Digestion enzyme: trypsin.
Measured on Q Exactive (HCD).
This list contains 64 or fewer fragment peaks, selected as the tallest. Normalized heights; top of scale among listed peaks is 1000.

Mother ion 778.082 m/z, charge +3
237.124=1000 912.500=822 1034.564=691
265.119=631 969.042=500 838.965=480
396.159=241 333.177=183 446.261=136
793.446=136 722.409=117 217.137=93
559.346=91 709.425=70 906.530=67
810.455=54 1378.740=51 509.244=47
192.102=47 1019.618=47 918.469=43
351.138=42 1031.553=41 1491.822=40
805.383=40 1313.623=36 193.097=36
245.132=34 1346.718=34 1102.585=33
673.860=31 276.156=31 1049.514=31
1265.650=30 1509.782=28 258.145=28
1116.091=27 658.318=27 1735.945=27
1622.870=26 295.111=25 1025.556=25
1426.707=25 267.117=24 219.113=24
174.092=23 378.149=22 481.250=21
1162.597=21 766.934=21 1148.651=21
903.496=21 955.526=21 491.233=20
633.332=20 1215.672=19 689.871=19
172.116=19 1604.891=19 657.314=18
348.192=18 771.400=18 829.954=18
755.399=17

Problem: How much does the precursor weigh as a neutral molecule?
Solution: M = (m/z − 1.00728) × 3 = 2331.224 Da.

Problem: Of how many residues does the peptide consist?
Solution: 20 residues long.

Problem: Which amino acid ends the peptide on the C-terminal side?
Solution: Lysine [K].

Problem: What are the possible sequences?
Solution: TYMLFGSDRLELLAYLLGEK, 99%

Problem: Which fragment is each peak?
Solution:
ML-CO internal: 217.137
a2: 237.124
ML internal: 245.132
y2-H2O: 258.145
b2: 265.119
YM-CO internal: 267.117
y2: 276.156
YM internal: 295.111
y3: 333.177
LAY internal: 348.192
b3-H2O: 378.149
b3: 396.159
y4: 446.261
a4: 481.250
b4-H2O: 491.233
b4: 509.244
y5: 559.346
b11^2: 657.314
y12^2: 709.425
y6: 722.409
y13^2: 766.934
y7: 793.446
y14^2: 810.455
y15-H2O^2: 829.954
y15^2: 838.965
y16-H2O^2: 903.496
y8: 906.530
y16^2: 912.500
y17^2: 969.042
y9: 1019.618
y18-H2O^2: 1025.556
y18^2: 1034.564
y19^2: 1116.091
y10: 1148.651
b11: 1313.623
b12: 1426.707

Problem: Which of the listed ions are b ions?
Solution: b2, b3, b4, b11 and b12.

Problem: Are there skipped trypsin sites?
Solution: 1; cleavage was missed after R9.